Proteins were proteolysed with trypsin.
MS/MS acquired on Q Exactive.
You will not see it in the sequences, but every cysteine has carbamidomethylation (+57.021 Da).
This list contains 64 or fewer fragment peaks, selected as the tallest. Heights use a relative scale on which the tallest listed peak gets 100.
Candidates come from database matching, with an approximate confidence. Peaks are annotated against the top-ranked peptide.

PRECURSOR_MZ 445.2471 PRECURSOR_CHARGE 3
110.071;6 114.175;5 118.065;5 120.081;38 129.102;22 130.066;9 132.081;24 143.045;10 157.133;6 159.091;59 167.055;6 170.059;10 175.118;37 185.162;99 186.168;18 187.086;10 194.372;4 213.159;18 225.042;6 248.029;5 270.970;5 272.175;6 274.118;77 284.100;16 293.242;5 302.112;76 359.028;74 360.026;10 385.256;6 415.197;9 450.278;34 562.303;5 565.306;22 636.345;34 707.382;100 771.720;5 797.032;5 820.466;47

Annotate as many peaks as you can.
  175.118 y1+
  450.278 y3+
  565.306 y4+
  636.345 y5+
  707.382 y6+
  820.466 y7+
  213.159 b2+
  185.162 a2+
  274.118 int(DW-CO)
  302.112 int(DW)
  415.197 int(DWL)
  120.081 imm(F)
  159.091 imm(W)

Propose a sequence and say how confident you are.
IVDWLAADFKR (prob. 0.99)

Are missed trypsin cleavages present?
The count is 1, after K10.